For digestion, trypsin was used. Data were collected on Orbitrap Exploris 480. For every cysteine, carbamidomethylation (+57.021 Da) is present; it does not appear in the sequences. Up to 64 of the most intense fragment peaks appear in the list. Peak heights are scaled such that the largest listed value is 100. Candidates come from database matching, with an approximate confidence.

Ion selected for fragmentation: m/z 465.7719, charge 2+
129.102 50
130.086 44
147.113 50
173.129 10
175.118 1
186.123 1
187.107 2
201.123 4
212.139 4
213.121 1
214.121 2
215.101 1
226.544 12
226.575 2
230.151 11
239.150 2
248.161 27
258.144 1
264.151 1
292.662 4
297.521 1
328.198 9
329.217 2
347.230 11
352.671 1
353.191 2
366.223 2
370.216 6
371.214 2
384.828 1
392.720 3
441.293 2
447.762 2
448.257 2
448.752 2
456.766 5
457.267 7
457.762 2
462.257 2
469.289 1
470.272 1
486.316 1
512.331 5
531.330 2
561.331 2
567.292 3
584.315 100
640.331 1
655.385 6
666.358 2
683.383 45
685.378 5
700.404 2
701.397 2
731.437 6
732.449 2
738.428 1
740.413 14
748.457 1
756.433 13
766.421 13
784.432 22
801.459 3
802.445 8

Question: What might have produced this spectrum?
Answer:
  GGVRVDVTK | 0.99

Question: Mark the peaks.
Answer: b6 at 584.315, y1 at 147.113, y1-H2O at 129.102, b7 at 683.383, y1-NH3 at 130.086, y2 at 248.161, b8 at 784.432, b8-H2O at 766.421, a8 at 756.433, y3 at 347.230, y2-H2O at 230.151, internal-VT-CO at 173.129, a7 at 655.385, b4 at 370.216, precursor-H2O^2 at 456.766, b6^2 at 292.662, internal-VT at 201.123, b8^2 at 392.720, b6-NH3 at 567.292, b4-NH3 at 353.191, y6-NH3 at 700.404, internal-VD-CO at 187.107, b3 at 214.121, y3-H2O at 329.217, b7-NH3 at 666.358, a5 at 441.293, y4 at 462.257, b5 at 469.289, a3 at 186.123, internal-VD at 215.101, internal-VRVD at 470.272